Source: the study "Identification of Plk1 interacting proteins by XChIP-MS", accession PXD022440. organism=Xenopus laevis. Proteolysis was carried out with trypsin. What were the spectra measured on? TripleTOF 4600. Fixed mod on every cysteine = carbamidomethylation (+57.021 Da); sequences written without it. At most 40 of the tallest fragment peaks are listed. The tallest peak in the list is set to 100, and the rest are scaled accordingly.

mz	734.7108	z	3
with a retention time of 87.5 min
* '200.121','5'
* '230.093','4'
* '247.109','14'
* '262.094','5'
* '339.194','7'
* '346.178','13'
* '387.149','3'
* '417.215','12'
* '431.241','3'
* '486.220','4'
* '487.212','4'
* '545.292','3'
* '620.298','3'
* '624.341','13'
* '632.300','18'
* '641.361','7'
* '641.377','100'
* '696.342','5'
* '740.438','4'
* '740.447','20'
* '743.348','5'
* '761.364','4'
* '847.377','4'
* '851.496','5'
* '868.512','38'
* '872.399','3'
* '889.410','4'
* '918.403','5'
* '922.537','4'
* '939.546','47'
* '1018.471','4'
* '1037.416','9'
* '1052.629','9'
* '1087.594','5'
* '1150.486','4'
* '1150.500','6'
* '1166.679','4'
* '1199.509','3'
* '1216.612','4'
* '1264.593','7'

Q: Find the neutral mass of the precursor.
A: Neutral mass = 3 × (m/z − 1.00728) = 2201.111 Da.

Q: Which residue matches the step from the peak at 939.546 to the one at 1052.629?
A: Delta = 113.083; match: leucine or isoleucine (L/I) (residue mass 113.084).

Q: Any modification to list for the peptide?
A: Yes, list oxidation on M2 and oxidation on M9.

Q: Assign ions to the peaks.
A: 431.241 (y3 +QQR); 641.377 (y5 +PL); 740.438 (y6 +V); 868.512 (y7 +Q); 939.546 (y8 +A); 1052.629 (y9 +L); 1166.679 (y10 +N); 247.109 (b2 +VM[+15.9949]); 346.178 (b3 +V); 417.215 (b4 +A); 632.300 (b6 +SQ); 761.364 (b7 +E); 889.410 (b8 +Q); 1150.486 (b10 +M[+15.9949]N); 624.341 (y5-NH3); 743.348 (b7-H2O); 872.399 (b8-NH3)

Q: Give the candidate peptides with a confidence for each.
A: VM[+15.9949]VASQEQM[+15.9949]NLAQVPLQQR
Estimated confidence: 99%

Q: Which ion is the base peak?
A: The m/z 641.377 peak is y5, meaning the last 5 residues (PLQQR), charge 1+.

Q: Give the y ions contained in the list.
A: y3, y5, y6, y7, y8, y9 and y10.

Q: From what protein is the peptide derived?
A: NADH dehydrogenase [ubiquinone] 1 beta subcomplex subunit 7 (ndufb7.L, Q6GPC4), residues 33 to 51.

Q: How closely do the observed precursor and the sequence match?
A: The calculated m/z equals 734.7050; accordingly, the error equals +7.8 ppm.